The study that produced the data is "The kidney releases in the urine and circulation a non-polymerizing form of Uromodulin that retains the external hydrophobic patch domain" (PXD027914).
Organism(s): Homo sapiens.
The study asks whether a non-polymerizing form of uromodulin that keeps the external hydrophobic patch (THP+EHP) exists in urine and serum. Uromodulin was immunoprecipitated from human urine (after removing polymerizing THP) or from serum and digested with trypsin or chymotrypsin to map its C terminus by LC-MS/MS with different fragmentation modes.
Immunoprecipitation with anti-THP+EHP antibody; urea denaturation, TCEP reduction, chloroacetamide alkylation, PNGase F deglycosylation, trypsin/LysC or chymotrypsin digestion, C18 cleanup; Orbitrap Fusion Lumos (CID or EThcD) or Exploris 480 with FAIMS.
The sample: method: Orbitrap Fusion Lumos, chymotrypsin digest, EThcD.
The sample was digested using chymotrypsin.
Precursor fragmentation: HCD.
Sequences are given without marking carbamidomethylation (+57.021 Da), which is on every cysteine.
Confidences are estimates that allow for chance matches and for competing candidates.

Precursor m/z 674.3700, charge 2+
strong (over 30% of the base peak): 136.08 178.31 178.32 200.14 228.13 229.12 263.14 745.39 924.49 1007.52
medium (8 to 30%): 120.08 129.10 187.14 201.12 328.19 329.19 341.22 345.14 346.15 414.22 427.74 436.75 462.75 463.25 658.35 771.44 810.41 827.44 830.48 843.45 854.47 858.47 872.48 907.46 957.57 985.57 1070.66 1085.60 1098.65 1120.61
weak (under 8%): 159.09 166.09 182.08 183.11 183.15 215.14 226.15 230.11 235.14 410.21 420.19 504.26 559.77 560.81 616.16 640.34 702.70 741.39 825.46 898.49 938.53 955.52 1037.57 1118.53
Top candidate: NILPKKDEFPF - confident, 99%
PTMs: none | Explained intensity: 29% | Bond coverage: 5 of 10 | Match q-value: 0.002 | From protein: Alpha-2-macroglobulin (A2M, Q7SIH1) | Location: 1368-1378 | Organism: Bos taurus | Observed mass: 1346.725 Da | Stretches of unproven order: N1-I2, P4-E8
Identified fragments:
ion	m/z
y1+	166.09
y2+	263.14
y3+	410.21
y8+	1007.52
y8++	504.26
y9+	1120.61
y9++	560.81
b2+	228.13
b3+	341.22
b8+	938.53
b9+	1085.60
a2+	200.14
internal PKKDEF	745.39
Imm-F	120.08